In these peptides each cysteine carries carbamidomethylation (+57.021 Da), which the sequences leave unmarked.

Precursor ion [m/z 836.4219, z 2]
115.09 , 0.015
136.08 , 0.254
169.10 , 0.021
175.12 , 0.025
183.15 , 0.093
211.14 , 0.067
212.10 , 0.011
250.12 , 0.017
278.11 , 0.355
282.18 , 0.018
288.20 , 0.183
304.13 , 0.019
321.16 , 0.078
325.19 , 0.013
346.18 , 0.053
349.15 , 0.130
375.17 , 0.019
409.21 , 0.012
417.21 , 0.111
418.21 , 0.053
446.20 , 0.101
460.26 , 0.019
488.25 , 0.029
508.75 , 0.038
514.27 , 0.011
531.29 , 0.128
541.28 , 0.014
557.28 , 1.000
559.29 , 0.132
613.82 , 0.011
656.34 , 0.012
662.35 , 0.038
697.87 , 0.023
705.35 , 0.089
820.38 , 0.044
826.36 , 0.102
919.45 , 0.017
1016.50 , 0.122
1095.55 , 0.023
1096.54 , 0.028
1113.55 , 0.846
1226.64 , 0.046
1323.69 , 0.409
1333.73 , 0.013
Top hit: GGYAPLPPVDSSQDLR
Confidence: 0.99
Modified residues: none | Formula: C73H114N20O25 | Theoretical neutral mass: 1670.8264 Da | Mass error: +1.7 ppm | Intensity explained: 92% | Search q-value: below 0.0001 | Measured neutral mass: 1670.829 Da
Ion assignments: 136.08 = imm(Y) | 169.10 = internal AP | 175.12 = y1 | 183.15 = internal PL-CO | 211.14 = internal PL | 250.12 = a3 | 278.11 = b3 | 282.18 = internal APL | 288.20 = y2 | 321.16 = a4 | 349.15 = b4 | 409.21 = internal PPVD | 418.21 = a5 | 446.20 = b5 | 508.75 = y9 2+ | 514.27 = y4-NH3 | 531.29 = y4 | 541.28 = b6-H2O | 557.28 = y10 2+ | 559.29 = b6 | 613.82 = y11 2+ | 656.34 = b7 | 662.35 = y12 2+ | 697.87 = y13 2+ | 705.35 = y6 | 820.38 = y7 | 919.45 = y8 | 1016.50 = y9 | 1095.55 = y10-H2O | 1096.54 = y10-H2O M+1 | 1113.55 = y10 | 1226.64 = y11 | 1323.69 = y12

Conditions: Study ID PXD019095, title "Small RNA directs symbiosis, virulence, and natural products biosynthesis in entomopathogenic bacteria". The sample was sourced from Photorhabdus laumondii. The digest was prepared with trypsin. Instrument used: Q Exactive.